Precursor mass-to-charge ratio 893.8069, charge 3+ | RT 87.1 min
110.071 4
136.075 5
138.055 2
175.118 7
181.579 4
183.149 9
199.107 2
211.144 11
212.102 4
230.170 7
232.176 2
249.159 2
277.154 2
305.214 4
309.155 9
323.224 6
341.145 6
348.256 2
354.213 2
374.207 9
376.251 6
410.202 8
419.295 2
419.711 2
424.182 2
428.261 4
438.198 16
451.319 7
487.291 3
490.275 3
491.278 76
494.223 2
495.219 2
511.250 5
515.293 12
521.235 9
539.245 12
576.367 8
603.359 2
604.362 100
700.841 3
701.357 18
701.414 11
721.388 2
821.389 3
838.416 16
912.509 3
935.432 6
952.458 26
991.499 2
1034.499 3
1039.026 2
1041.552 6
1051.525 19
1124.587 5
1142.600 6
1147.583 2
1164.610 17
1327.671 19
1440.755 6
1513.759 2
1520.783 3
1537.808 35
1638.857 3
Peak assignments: {"175.12": "y1", "428.26": "y4", "515.29": "y5", "701.36": "y7", "838.42": "y8", "419.71": "y8 2+", "952.46": "y9", "1051.53": "y10", "1164.61": "y11", "1327.67": "y12", "1440.76": "y13", "1537.81": "y14", "1638.86": "y15", "376.25": "b1", "491.28": "b2", "604.36": "b3", "701.41": "b4", "912.51": "b6", "1041.55": "b7", "1142.60": "b8", "354.21": "y3-NH3", "821.39": "y8-NH3", "935.43": "y9-NH3", "1034.50": "y10-NH3", "1147.58": "y11-NH3", "1520.78": "y14-NH3", "1124.59": "b8-H2O", "348.26": "a1", "576.37": "a3", "183.15": "int(IP-CO)", "199.11": "int(TP)", "211.14": "int(IP)", "212.10": "int(PN)", "249.16": "int(LY-CO)", "277.15": "int(LY)", "309.16": "int(PPN)", "341.15": "int(PNE)", "374.21": "int(PLY)", "438.20": "int(PPNE)", "487.29": "int(PLYL)", "539.25": "int(PPNET)", "110.07": "immonium H", "136.08": "immonium Y", "305.21": "intact tag"}
Match: [TMTpro]-ADIPPNETPLYLVNHGESGPVR
Probability: 99%
Modifications: a TMTpro tag on the N-terminus; Calculated mass: 2678.3989 Da; Mass error: +0.0 ppm; Explained intensity: 87%; Bonds covered: 17 of 21; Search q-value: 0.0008; From protein: SEC24 homolog D, COPII coat complex component (Sec24d, Q6NXL1); Protein positions: 341-362; Neutral mass: 2678.399 Da; Order taken from the database: P5-N6, G16-E17, G19-V21

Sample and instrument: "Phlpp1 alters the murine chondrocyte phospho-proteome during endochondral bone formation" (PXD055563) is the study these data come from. The sample was taken from Mus musculus. Recorded for this sample: material: chondrocytes; extract: total protein (unenriched); fraction: 09. Protein cleavage by trypsin. Measured on Orbitrap Fusion Lumos.